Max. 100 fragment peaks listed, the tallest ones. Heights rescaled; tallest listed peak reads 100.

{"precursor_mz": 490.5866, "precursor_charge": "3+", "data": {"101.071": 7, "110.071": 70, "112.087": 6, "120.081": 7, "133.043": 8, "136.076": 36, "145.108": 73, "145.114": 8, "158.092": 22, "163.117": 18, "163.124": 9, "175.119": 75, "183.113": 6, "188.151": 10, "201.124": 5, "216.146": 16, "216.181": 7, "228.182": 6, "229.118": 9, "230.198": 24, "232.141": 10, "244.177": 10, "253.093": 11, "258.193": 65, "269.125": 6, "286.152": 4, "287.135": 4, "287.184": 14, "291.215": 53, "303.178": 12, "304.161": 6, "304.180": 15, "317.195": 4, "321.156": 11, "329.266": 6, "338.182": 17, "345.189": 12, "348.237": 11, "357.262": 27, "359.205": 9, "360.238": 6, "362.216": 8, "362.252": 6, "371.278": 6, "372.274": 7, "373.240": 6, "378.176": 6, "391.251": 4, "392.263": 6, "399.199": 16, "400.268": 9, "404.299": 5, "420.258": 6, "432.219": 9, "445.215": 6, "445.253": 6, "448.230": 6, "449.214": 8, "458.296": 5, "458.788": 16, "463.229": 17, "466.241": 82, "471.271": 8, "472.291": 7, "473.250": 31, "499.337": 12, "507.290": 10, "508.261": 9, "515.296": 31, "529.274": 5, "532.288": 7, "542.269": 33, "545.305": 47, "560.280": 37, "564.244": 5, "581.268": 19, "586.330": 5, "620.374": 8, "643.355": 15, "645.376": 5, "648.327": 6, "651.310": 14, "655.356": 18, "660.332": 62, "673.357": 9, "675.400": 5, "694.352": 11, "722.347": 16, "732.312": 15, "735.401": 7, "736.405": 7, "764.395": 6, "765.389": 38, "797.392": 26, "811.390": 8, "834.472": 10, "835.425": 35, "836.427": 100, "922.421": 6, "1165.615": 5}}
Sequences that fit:
#1 [iTRAQ4plex]-AEQSLHDLQER	0.99
PTMs: an iTRAQ 4-plex tag on the N-terminus
Formula: C58[13C]3H100N19[15N]O22
Error: -0.8 ppm
Share of listed intensity explained: 43%
Bond coverage: 10 of 10
Protein: Stromal interaction molecule 1 (Stim1, P70302)
Organism: Mus musculus
Neutral mass: 1468.738 Da
Order not shown by the fragments: none
Fragment annotation: 101.071 imm. Q, 110.071 imm. H, 112.087 imm. R-17, 145.108 tag ion, 158.092 y1-17, 175.119 y1, 188.151 a1, 216.146 b1, 286.152 y2-18, 287.135 y2-17, 304.161 y2, 317.195 a2, 338.182 internal SLH, 345.189 b2, 399.199 y6^2, 432.219 y3, 445.253 a3, 463.229 b7^2, 466.241 internal QSLH, 473.250 b3, 532.288 a4, 542.269 b4-18, 545.305 y4, 560.280 b4, 648.327 b10^2, 655.356 b5-18, 660.332 y5, 797.392 y6

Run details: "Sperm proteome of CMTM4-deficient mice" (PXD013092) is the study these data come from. organism=Mus musculus. Cmtm4 knockout mice made by CRISPR-Cas9 show male infertility. Sperm proteins from pooled knockout and wild-type mice were compared by iTRAQ-labelled quantitative proteomics. Recorded for this sample: material: sperm; itraq mix: Cmtm4 knockout and wild type. The peptides result from digestion with trypsin. Instrument used: Q Exactive.